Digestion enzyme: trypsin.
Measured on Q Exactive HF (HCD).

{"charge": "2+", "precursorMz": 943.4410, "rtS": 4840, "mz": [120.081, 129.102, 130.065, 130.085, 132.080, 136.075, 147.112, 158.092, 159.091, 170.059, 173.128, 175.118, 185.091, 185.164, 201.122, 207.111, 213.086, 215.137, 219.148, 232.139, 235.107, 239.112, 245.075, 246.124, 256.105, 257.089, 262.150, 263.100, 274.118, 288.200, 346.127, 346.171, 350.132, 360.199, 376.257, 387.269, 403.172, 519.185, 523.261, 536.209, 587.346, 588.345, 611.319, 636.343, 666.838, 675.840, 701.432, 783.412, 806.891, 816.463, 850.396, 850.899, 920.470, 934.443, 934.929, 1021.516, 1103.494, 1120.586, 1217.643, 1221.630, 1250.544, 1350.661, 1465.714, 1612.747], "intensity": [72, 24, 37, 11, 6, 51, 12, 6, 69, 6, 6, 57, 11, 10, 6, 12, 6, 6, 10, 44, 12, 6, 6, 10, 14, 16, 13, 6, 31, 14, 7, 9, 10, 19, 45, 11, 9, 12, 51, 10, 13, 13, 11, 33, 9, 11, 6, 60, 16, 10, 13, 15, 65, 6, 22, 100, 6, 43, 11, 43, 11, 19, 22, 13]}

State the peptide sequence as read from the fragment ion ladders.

At charge 2+, a precursor m/z of 943.4410 gives a neutral mass of 1884.867 Da.

Take water plus a proton (19.018) as the start and read the y series from the C-terminus:
y1 175.118: +156.100 = R
y2 232.139: +57.021 = G
y3 360.199: +128.060 = Q
y4 523.261: +163.062 = Y
y5 636.343: +113.082 = L/I
y6 783.412: +147.069 = F
y7 920.470: +137.058 = H
y8 1021.516: +101.046 = T
y9 1120.586: +99.070 = V
y10 1221.630: +101.044 = T
y11 1350.661: +129.031 = E
From the last y ion to the intact peptide (MH+): 535.21 = unidentified residues

Start at 1.007 (a proton) and follow the b series from the N-terminus:
b2 274.118: +273.111 = maybe C(+57.02) + L/I, or S + W; order not shown
b4 536.209: +262.091 = maybe D + F, or M + M; order not shown
b ion 1250.544: +714.335 = unidentified residues

These steps get as far as <gap 273.111><gap 262.091>ETVTHFLYQGR, leaving the gaps open. Each L may be isoleucine.

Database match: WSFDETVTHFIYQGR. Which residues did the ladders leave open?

WS weighs 273.111, for the gap of 273.111.
FD weighs 262.095, for the gap of 262.091.
The whole peptide comes to 1884.879 Da, against 1884.867 measured.

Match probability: 99%
Ion assignments: 175.118 (y1); 232.139 (y2); 360.199 (y3); 523.261 (y4); 636.343 (y5); 783.412 (y6); 920.470 (y7); 1021.516 (y8); 1120.586 (y9); 1221.630 (y10); 611.319 (y10^2); 1350.661 (y11); 675.840 (y11^2); 1465.714 (y12); 806.891 (y13^2); 850.396 (y14^2); 274.118 (b2); 536.209 (b4); 1250.544 (b10); 158.092 (y1-17); 666.838 (y11-18^2); 256.105 (b2-18); 403.172 (b3-18); 246.124 (a2); 934.443 (parent-18^2); 934.929 (parent-17^2); 173.128 (internal-TV-28); 201.122 (internal-TV); 207.111 (internal-SF-28); 235.107 (internal-SF); 239.112 (internal-TH); 245.075 (internal-DE); 263.100 (internal-FD); 350.132 (internal-SFD); 120.081 (immonium F); 136.075 (immonium Y); 159.091 (immonium W); 850.899 (y14^2 iso1)